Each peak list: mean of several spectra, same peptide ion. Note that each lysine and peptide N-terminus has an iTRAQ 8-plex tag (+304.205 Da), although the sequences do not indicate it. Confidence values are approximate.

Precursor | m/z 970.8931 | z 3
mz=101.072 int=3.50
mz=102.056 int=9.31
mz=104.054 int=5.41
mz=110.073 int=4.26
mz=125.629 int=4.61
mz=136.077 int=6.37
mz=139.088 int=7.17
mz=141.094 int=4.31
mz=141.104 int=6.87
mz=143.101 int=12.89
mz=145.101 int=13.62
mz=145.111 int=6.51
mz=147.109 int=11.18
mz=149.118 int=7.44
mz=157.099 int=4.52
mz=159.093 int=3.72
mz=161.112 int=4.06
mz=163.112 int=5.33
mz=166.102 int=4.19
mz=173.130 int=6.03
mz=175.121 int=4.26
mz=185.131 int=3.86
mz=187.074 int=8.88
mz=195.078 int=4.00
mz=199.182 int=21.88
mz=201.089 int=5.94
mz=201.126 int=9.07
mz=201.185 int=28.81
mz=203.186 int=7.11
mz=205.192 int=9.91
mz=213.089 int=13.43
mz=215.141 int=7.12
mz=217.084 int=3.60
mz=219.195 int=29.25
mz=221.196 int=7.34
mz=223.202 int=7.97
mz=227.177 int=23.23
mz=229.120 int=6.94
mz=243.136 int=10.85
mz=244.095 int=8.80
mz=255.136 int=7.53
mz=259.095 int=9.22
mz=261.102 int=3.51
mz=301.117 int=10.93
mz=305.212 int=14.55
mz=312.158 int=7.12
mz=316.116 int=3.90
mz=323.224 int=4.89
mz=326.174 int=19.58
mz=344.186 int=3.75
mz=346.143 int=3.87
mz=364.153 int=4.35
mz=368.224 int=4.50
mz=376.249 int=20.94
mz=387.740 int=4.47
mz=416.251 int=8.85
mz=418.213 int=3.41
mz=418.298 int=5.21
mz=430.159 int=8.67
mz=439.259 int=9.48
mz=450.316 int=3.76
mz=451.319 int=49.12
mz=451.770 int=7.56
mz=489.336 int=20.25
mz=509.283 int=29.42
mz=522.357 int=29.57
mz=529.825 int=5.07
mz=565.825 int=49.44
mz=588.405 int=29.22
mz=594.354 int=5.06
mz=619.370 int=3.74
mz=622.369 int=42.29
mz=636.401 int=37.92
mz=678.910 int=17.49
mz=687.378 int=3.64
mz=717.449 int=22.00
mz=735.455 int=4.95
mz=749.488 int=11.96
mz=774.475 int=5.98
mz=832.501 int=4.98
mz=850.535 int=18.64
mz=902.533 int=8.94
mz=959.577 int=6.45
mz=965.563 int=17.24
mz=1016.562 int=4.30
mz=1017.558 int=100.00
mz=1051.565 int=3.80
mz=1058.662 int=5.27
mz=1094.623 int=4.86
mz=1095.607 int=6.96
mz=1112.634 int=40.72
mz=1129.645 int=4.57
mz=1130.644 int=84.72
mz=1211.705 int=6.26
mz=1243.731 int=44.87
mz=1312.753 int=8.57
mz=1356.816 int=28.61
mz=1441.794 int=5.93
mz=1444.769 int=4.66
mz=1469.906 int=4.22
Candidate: ALVEGGADLILIETVFDTLNAK
Match confidence: very high, 99%
Mods: only the fixed ones
Elemental formula: C118[13C]14H220N30[15N]2O40
Calculated mass: 2909.6575 Da
Protein match: Methionine synthase (metH, P13009)
Location: 169-190
Species: Escherichia coli
Order taken from the database: G6-A7
Assigned peaks: {"y1": 451.319, "y2": 522.357, "y3": 636.401, "y4": 749.488, "y5": 850.535, "y6": 965.563, "y7": 1112.634, "y8": 1211.705, "y9": 1312.753, "y10": 1441.794, "b1": 376.249, "b2": 489.336, "b3": 588.405, "b4": 717.449, "b5": 774.475, "b7": 902.533, "b8": 1017.558, "b9": 1130.644, "b10": 1243.731, "b11": 1356.816, "b12": 1469.906, "y3-NH3": 619.370, "y7-H2O": 1094.623, "y7-NH3": 1095.607, "internal TV-CO": 173.130, "internal EG": 187.074, "internal LI-CO": 199.182, "internal TV": 201.126, "internal TL": 215.141, "internal DT": 217.084, "internal LI": 227.177, "internal VE": 229.120, "internal IE": 243.136, "internal EGG": 244.095, "internal GGAD": 301.117, "internal IET-H2O": 326.174, "internal IET": 344.186, "internal FDT-H2O": 346.143, "internal FDT": 364.153, "immonium E": 102.056, "tag ion": 305.212}

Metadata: The sample was sourced from Escherichia coli. Fragmentation by HCD.